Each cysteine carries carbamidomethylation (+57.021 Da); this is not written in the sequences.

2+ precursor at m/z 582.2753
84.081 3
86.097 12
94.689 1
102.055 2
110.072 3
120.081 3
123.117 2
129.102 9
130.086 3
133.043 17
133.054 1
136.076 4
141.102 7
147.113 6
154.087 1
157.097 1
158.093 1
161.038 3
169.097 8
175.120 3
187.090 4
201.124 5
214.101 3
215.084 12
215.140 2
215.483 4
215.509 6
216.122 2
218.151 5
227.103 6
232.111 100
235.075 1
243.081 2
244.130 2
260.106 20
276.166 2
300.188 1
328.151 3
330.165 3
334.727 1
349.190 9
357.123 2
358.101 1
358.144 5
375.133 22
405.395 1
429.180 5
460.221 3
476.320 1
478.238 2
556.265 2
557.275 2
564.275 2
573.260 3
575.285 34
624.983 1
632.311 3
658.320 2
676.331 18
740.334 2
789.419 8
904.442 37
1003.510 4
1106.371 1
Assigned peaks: 147.11 y1 +K | 218.15 y2 +A | 349.19 y3 +M | 478.24 y4 +E | 575.29 y5 +P | 676.33 y6 +T | 789.42 y7 +I | 904.44 y8 +D | 1003.51 y9 +V | 260.11 b2 +CV | 375.13 b3 +D | 129.10 y1-H2O | 130.09 y1-NH3 | 201.12 y2-NH3 | 460.22 y4-H2O | 557.28 y5-H2O | 658.32 y6-H2O | 357.12 b3-H2O | 133.04 a1 | 232.11 a2 | 215.14 internal-IT | 227.10 internal-PE | 328.15 internal-TPE | 330.17 internal-DIT | 358.14 internal-PEM | 429.18 internal-PEMA | 84.08 imm K-NH3 | 86.10 imm L/I | 102.06 imm E
Best match: CVDITPEMAK
Match probability: 99%
Chemical formula: C48H82N12O17S2; Mass error: -0.2 ppm; Backbone bonds with an ion: 9 of 9; Protein's organism: Saccharomyces cerevisiae; Residues the ladder does not order: none

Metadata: Sample organism: Saccharomyces cerevisiae. Study of how the Cdc5 kinase phosphorylates the nuclease Exo1 during meiotic recombination in budding yeast. TAP-tagged Exo1 was pulled down from synchronous ndt80-deleted meiotic cells after induction of CDC5, and the gel band was analysed to map phosphorylated residues. Experimental condition: strain: VBD2070; material: meiotic cells; genotype: ndt80 deletion, Exo1-TAP, inducible CDC5; treatment: CDC5 induction; time: 8 h 15 min in meiosis (1 h 15 min after CDC5 induction); medium: sporulation medium; extract: Exo1-TAP pull-down, excised gel band. Digestion of the proteins employed trypsin. Precursors were fragmented using HCD; instrument: Q Exactive HF-X.